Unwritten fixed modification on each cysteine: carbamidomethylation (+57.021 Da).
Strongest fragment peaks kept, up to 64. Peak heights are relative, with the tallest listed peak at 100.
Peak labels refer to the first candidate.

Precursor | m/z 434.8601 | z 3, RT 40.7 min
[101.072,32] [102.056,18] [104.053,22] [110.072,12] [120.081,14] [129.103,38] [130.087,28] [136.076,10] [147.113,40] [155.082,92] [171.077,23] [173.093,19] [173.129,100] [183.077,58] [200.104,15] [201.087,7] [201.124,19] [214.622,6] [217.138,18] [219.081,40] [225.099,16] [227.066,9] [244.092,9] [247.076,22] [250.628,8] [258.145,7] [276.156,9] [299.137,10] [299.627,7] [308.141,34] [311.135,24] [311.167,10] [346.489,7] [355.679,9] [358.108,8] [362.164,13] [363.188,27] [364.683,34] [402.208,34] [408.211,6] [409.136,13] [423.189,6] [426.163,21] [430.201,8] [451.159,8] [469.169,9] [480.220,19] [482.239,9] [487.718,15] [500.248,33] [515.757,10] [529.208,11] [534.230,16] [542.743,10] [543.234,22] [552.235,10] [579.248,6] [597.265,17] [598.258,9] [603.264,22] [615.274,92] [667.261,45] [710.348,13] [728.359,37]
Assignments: y1 +K 147.113, y2 +E 276.156, y3 +S 363.188, y4 +H 500.248, y4^2+ 250.628, y5 +N(deam) 615.274, y5^2+ 308.141, y6 +L 728.359, y6^2+ 364.683, y7^2+ +M 430.201, y8^2+ +D 487.718, b2 +EA 201.087, y1-18 129.103, y1-17 130.087, y2-18 258.145, y4-18 482.239, y5-18 597.265, y5-18^2+ 299.137, y5-17^2+ 299.627, y6-18 710.348, y6-18^2+ 355.679, y9-18^2+ 542.743, y9-17^2+ 543.234, b2-18 183.077, b3-18 311.135, b4-18 426.163, a1 102.056, a2 173.093, internal-AQ 200.104, internal-DM-28 219.081, internal-HS 225.099, internal-QD 244.092, internal-DM 247.076, internal-N(deam)HSE 469.169, Imm-Q 101.072, Imm-M 104.053, Imm-H 110.072
Peptide matches:
  EAQDMLN(deam)HSEK (0.99)
Modifications: deamidation on N7
Calculated mass: 1301.5558 Da
Share of listed intensity explained: 60%
Backbone bonds with an ion: 9 of 10
From protein: Rho-associated protein kinase 1 (ROCK1, Q13464)
Location: 654-664
Taxon: Homo sapiens
Measured neutral mass: 1301.558 Da
Order not shown by the fragments: E1-A2

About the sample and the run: Taxonomy: Homo sapiens. Experimental condition: material: colorectal tissue, microdissected cells (FFPE); clinical group: adenoma. Protease for the digest: trypsin. Precursors were fragmented using HCD.